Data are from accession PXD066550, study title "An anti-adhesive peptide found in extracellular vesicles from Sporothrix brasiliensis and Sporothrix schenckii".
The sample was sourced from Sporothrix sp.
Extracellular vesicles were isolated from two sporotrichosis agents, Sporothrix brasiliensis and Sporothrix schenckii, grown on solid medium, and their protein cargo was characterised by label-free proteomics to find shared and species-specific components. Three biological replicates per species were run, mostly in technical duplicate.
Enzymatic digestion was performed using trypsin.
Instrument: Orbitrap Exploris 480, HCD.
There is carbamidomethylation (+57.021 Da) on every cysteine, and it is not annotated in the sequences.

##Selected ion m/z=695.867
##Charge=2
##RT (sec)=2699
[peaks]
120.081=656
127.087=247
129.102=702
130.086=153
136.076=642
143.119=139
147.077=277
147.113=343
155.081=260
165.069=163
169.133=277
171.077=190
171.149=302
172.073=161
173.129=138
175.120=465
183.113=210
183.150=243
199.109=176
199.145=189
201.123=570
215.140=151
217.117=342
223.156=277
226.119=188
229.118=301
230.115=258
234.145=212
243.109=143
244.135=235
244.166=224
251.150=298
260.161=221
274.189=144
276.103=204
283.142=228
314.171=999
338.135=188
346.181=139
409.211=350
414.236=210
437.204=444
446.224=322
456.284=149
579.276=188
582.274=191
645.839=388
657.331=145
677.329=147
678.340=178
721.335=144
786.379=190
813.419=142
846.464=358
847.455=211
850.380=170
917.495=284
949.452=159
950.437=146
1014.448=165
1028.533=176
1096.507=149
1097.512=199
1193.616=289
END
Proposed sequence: VVMQSGVDVEISK
Est. probability: 0.90
Modified residues: none; Intensity explained: 16%; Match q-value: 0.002; Stretches of unproven order: M3-S5, G6-I11
Ions assigned:
mz,ion
129.10,y_1-18
130.09,y_1-17
147.11,y_1
171.15,a_2
199.15,b_2
217.12,y_2-17
234.15,y_2
846.46,y_8